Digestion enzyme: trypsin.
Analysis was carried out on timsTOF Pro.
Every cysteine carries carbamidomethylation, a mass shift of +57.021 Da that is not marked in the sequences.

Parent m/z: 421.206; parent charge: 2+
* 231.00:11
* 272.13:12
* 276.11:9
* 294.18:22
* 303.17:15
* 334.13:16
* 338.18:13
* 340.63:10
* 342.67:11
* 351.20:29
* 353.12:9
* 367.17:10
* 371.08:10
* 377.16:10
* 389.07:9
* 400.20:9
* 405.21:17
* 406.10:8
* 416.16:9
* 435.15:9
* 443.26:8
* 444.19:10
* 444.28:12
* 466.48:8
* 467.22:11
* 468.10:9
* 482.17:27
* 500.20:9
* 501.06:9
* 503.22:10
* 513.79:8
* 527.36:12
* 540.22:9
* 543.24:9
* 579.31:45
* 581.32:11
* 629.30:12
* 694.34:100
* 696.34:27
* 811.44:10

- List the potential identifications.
  FDLDGFK (confidence 0.95)

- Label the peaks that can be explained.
  y2: 294.18
y3: 351.20
y5: 579.31
y6: 694.34

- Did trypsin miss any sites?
  None were missed.

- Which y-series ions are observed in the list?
  y2, y3, y5 and y6.

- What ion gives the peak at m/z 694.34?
  At m/z 694.34: y6, corresponding to the last 6 residues (DLDGFK), charge 1+.